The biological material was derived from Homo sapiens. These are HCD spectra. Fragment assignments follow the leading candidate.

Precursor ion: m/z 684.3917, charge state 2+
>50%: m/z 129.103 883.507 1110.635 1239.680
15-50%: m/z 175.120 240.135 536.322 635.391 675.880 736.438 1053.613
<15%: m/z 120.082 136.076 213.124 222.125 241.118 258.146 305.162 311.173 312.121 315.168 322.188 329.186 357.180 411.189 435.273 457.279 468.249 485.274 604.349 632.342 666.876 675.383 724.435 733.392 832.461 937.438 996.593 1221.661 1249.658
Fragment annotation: {"y1": 175.12, "y2": 322.19, "y3": 435.27, "y4": 536.32, "y5": 635.39, "y6": 736.44, "y7": 883.51, "y8": 996.59, "y9": 1053.61, "y10": 1110.64, "y11": 1239.68, "b2": 258.15, "b3": 315.17, "b5": 485.27, "b6": 632.34, "b7": 733.39, "b8": 832.46, "y2-NH3": 305.16, "y11-H2O": 1221.66, "b2-H2O": 240.14, "b2-NH3": 241.12, "b5-NH3": 468.25, "a5": 457.28, "a6": 604.35, "precursor-H2O++": 675.38, "precursor-NH3++": 675.88, "int EGGL": 357.18, "imm. F": 120.08}
Best hit: KEGGLFTVTLFR (very strong, 99%)
PTMs: none
Molecular formula: C64H102N16O17
Bonds covered: 11 of 11
Taxon: Homo sapiens
Precursor neutral mass: 1366.769 Da